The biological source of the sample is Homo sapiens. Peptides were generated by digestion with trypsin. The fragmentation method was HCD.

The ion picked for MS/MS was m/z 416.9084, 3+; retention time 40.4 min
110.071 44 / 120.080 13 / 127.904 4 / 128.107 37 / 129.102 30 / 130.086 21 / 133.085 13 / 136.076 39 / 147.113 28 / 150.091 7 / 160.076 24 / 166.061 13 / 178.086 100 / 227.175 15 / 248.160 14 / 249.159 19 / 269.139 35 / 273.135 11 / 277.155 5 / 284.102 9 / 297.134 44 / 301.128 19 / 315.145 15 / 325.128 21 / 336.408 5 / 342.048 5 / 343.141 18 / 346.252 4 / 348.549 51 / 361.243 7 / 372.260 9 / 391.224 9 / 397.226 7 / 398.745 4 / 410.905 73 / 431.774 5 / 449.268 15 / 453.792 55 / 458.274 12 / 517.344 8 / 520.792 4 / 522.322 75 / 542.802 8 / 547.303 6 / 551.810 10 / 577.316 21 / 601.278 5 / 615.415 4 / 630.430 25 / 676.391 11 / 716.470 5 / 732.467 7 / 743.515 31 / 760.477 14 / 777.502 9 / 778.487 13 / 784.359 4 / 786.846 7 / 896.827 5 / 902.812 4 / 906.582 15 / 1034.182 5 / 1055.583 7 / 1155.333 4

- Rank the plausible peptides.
  #1 (ac)-YHYLIRLTK: 0.99

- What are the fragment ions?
  Imm-H at 110.071, y1-H2O at 129.102, y1-NH3 at 130.086, Imm-Y at 136.076, y1 at 147.113, a1 at 178.086, internal-LI at 227.175, y2 at 248.160, internal-YL-CO at 249.159, internal-HY-CO at 273.135, internal-YL at 277.155, internal-HY at 301.128, a2 at 315.145, b2-H2O at 325.128, b2 at 343.141, y8 3+ at 348.549, y3 at 361.243, y6 2+ at 372.260, prec-H2O 3+ at 410.905, y7 2+ at 453.792, y4 at 517.344, y8 2+ at 522.322, b8-H2O 2+ at 542.802, b8 2+ at 551.810, b4-H2O at 601.278, y5 at 630.430, y6 at 743.515, y7 at 906.582